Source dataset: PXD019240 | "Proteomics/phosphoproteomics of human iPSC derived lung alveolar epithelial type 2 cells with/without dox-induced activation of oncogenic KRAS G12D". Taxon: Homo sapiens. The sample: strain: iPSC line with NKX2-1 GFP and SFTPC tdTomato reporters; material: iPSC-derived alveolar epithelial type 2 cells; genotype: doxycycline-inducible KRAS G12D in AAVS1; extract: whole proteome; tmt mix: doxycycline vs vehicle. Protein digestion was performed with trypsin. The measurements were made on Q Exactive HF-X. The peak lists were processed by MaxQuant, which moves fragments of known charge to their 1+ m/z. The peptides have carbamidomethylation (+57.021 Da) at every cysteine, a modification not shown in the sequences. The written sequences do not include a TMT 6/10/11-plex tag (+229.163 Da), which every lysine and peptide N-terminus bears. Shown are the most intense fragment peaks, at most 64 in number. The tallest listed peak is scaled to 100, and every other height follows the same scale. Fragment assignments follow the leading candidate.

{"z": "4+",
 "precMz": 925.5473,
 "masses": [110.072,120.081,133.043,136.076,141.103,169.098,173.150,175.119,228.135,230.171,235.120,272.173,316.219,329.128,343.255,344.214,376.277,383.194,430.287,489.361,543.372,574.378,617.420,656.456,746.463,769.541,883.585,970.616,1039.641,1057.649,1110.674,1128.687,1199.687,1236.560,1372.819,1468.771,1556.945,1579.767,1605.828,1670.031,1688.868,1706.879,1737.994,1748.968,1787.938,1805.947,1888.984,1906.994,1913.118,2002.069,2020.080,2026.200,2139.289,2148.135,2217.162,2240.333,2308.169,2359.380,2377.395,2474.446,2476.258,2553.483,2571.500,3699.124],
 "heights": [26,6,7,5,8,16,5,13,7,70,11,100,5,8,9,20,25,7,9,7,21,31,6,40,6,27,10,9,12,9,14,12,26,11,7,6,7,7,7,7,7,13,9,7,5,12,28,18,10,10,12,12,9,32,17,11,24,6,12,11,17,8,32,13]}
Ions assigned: 376.28: y1 | 489.36: y2 | 617.42: y3 | 746.46: y4 | 1199.69: y8 | 1556.95: y9 | 1670.03: y10 | 1913.12: y12 | 2026.20: y13 | 2139.29: y14 | 2240.33: y15 | 2377.40: y16 | 2474.45: y17 | 2571.50: y18 | 343.26: b1 | 430.29: b2 | 543.37: b3 | 656.46: b4 | 769.54: b5 | 883.59: b6 | 970.62: b7 | 1057.65: b8 | 1128.69: b9 | 2359.38: y16-H2O | 2553.48: y18-H2O | 1039.64: b8-H2O | 1110.67: b9-H2O | 141.10: internal AP-CO | 169.10: internal AP | 228.14: internal IN | 235.12: internal PH | 110.07: immonium H | 230.17: whole tag
Candidates, best first:
1. ISIIINSSAPPHTILNELKPEQVEQLK (99%)
Modified residues: only the fixed ones; Formula: C159[13C]12H287N38[15N]3O48; Calculated monoisotopic mass: 3698.1591 Da; Precursor mass error: +0.3 ppm; Backbone bonds with an ion: 22 of 26; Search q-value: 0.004; Organism: Homo sapiens; Observed mass: 3698.160 Da